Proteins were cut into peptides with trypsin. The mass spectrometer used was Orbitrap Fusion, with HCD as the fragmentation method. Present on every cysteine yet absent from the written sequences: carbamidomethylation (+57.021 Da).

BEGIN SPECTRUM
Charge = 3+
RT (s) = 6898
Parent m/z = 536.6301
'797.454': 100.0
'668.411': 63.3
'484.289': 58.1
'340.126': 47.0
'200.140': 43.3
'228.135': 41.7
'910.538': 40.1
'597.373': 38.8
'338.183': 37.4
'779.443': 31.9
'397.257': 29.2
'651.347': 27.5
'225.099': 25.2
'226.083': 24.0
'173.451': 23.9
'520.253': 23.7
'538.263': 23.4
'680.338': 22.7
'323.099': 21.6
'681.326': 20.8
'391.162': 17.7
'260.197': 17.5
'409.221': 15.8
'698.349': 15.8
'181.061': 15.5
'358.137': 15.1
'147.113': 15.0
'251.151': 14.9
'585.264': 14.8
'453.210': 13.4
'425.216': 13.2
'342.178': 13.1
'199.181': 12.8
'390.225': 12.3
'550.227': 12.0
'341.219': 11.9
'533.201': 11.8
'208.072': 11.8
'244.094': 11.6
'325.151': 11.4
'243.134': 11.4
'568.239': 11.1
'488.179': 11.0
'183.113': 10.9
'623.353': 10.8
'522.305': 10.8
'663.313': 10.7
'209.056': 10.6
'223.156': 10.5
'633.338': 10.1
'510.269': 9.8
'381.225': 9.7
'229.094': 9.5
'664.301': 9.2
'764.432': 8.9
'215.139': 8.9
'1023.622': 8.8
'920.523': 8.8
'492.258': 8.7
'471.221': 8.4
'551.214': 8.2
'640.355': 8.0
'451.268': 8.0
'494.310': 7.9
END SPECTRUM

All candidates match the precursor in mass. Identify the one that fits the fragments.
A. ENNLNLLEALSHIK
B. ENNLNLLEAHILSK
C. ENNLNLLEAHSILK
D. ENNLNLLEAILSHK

ENNLNLLEALSHIK, labeled A. b and y ion matches: 14 for A, 11 for B, 12 for C and 12 for D.

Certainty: near certain
Fragment assignments: [(147.11, "y1"), (260.20, "y2"), (397.26, "y3"), (484.29, "y4"), (597.37, "y5"), (668.41, "y6"), (797.45, "y7"), (910.54, "y8"), (1023.62, "y9"), (244.09, "b2"), (358.14, "b3"), (471.22, "b4"), (585.26, "b5"), (698.35, "b6"), (779.44, "y7-18"), (390.23, "y7-18^2"), (226.08, "b2-18"), (340.13, "b3-18"), (453.21, "b4-18"), (568.24, "b5-17"), (680.34, "b6-18"), (681.33, "b6-17"), (200.14, "internal NL-28"), (215.14, "internal LE-28"), (223.16, "internal HI-28"), (225.10, "internal SH"), (228.14, "internal NL"), (229.09, "internal NN"), (243.13, "internal LE"), (251.15, "internal HI"), (338.18, "internal LSH"), (341.22, "internal LNL"), (342.18, "internal NNL"), (409.22, "internal ALSH"), (451.27, "internal LSHI")]